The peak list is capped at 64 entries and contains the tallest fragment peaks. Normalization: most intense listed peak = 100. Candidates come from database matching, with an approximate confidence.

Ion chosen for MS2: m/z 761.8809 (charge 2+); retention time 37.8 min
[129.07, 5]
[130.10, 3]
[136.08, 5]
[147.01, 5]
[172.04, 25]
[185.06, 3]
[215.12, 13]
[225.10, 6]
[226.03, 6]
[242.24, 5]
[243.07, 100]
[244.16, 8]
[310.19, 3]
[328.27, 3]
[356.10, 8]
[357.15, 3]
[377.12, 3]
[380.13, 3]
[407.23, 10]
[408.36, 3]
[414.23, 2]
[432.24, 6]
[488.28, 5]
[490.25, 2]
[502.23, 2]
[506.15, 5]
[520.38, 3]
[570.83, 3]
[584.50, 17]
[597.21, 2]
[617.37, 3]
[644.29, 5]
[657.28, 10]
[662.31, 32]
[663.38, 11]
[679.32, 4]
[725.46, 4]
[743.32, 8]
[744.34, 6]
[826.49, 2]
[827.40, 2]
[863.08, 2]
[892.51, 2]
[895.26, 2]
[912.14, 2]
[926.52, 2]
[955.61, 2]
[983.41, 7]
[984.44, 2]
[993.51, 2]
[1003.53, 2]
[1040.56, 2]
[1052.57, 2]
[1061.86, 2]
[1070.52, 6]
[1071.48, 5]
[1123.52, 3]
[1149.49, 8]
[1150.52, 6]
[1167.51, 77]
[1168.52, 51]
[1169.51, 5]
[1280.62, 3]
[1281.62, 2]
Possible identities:
1) NGAIPSGYTPGTPYK	99%
Chemical formula: C69H103N17O22
Monoisotopic mass: 1521.7464 Da
Precursor error: +0.6 ppm
Explained intensity: 79%
Backbone bonds with an ion: 10 of 14
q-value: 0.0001
Residues the ladder does not order: N1-G2, Y8-T9, P10-T12
Peaks accounted for:
* 129.07 = y1-H2O+
* 136.08 = imm. Y
* 147.01 = y1+
* 172.04 = b2+
* 215.12 = a3+
* 225.10 = b3-H2O+
* 226.03 = b3-NH3+
* 243.07 = b3+
* 310.19 = y2+
* 328.27 = a4+
* 356.10 = b4+
* 407.23 = y3+
* 408.36 = y3+ 13C
* 490.25 = y4-H2O+
* 584.50 = y11++
* 597.21 = b7+
* 644.29 = y6-H2O+
* 662.31 = y6+
* 663.38 = y6+ 13C
* 743.32 = b8-NH3+
* 926.52 = y8+
* 983.41 = y9+
* 984.44 = y9+ 13C
* 1052.57 = y10-H2O+
* 1070.52 = y10+
* 1071.48 = y10+ 13C
* 1149.49 = y11-H2O+
* 1167.51 = y11+
* 1168.52 = y11+ 13C
* 1280.62 = y12+
* 1281.62 = y12+ 13C

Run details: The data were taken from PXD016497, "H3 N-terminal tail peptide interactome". Derived from Xenopus laevis. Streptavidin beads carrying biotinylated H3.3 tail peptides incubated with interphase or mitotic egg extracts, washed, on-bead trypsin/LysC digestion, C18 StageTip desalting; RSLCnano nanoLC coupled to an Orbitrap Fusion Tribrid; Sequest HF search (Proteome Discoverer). Sample details: material: egg extract; extract: biotinylated H3.3 N-terminal tail peptide pull-down, streptavidin beads. Digestion was done with trypsin. Peptide fragmentation: HCD. MS2 resolution: low (0.5 m/z tolerance).